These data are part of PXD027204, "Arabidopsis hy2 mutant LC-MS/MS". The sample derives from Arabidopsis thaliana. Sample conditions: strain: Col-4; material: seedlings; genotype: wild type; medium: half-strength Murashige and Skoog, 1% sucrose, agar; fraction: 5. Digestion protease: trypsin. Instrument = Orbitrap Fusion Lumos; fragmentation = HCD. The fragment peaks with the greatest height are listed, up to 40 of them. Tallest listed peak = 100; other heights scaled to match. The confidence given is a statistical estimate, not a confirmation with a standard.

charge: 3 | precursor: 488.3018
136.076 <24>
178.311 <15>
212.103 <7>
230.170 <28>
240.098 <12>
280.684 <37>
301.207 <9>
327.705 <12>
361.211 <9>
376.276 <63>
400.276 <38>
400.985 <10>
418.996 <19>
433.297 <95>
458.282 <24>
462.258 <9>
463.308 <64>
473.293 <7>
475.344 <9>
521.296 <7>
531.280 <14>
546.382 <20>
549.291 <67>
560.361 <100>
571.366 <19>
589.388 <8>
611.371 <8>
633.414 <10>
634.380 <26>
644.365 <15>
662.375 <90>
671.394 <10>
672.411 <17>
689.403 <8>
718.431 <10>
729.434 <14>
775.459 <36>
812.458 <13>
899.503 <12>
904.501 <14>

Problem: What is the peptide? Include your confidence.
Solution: [TMT6plex]-IDITGTSIGK[TMT6plex]
Certainty: confident, 99%
Not ruled out: none close

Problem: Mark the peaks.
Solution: [(433.30, "y2"), (376.28, "y1"), (230.17, "intact tag"), (458.28, "b2"), (546.38, "y3"), (571.37, "b3"), (672.41, "b4"), (729.43, "b5"), (899.50, "b7-H2O"), (633.41, "y4")]
Looks chimeric with: [TMT6plex]-MTSILEPSK[TMT6plex], charge 3, m/z 488.62; its peaks: b2 462.26, y2 463.31, b3 549.29, y3 560.36, b4 662.38, y4 689.40, b5 775.46, b6 904.50